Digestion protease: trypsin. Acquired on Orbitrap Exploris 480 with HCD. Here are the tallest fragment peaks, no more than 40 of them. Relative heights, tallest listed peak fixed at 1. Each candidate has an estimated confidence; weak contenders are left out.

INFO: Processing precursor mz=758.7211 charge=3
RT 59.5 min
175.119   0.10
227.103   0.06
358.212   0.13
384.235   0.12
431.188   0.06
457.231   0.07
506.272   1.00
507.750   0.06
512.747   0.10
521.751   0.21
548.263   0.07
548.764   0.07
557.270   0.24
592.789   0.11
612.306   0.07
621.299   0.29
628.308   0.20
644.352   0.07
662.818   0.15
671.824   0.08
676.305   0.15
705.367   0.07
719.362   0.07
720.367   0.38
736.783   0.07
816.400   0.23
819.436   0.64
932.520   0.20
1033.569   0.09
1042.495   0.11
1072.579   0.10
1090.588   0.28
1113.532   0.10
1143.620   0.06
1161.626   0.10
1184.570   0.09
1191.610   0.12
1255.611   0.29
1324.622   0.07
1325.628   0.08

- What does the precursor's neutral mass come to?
  By the relation M = (m/z − 1.00728) × 3, M is 2273.141 Da.

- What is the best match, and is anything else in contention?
  QRVPYN(deam)GPEAAGTIVVDPYAR (0.95)

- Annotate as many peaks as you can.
  y4 506.272, y7 819.436, y6 720.367, y5 621.299, y10 1090.588, b10^2 557.270, b7 816.400, b9^2 521.751, y8 932.520, b13-H2O^2 662.818, b3 384.235, b9 1042.495, b11^2 592.789, y1 175.119, b10 1113.532, y10-H2O 1072.579, y11 1161.626, b9-H2O^2 512.747, y9 1033.569, b11 1184.570, b13^2 671.824, b13-H2O iso1 1325.628, b10-H2O^2 iso1 548.764, b5 644.352, b10-H2O^2 548.263, b14-H2O^2 719.362, b13-H2O 1324.622, b8^2 457.231, int. PE 227.103, y11-H2O 1143.620

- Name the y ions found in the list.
  y1, y4, y5, y6, y7, y8, y9, y10 and y11.

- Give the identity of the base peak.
  m/z 506.272 is labelled y4, which refers to the last 4 residues (PYAR), charge 1+.

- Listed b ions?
  b3, b5, b7, b8, b9, b10, b11 and b13.